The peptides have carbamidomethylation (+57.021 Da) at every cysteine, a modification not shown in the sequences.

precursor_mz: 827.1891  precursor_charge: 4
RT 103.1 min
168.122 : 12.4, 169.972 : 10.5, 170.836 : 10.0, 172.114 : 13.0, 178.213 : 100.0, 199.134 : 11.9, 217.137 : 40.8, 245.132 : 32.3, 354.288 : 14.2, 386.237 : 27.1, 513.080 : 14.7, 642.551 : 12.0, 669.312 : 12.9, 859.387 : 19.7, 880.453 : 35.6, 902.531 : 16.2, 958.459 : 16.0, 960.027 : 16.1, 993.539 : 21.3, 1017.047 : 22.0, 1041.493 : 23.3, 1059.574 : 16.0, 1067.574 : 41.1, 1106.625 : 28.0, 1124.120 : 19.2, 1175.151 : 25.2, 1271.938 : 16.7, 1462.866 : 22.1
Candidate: MLVDDIGDVTITNDGATILK[GG]LLEVEHPAAK 0.90
Elemental formula: C144H241N37O49S | Theoretical neutral mass: 3304.7225 Da | Error: +1.5 ppm | Matched intensity: 55% | Bond coverage: 12 of 29 | Protein: T-complex protein 1 subunit alpha (TCP1, P17987) | Protein positions: 44-73 | Taxon: Homo sapiens | Observed mass: 3304.727 Da | Order not shown by the fragments: M1-L2, V3-D8, G15-K20, E23-H26, P27-K30
Explained peaks:
* 217.14 = a2+
* 245.13 = b2+
* 386.24 = y4+
* 859.39 = b8+
* 880.45 = y8+
* 902.53 = y16++
* 958.46 = b9+
* 960.03 = y17++
* 993.54 = y9+
* 1017.05 = y18++
* 1041.49 = b10-H2O+
* 1067.57 = y19++
* 1106.63 = y10+
* 1124.12 = y20++

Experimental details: The sample analysed here came from Homo sapiens. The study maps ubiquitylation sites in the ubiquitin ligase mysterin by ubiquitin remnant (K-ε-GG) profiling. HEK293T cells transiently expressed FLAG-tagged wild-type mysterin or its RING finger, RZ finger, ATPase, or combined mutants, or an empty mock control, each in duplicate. Sample conditions: strain: HEK293T; material: cells; genotype: mysterin RING finger and RZ finger mutant (H4014N/H4509A) overexpression; extract: K-ε-GG ubiquitin remnant peptide enrichment. Protease for the digest: trypsin. Spectra were recorded on Orbitrap Fusion Lumos using HCD fragmentation.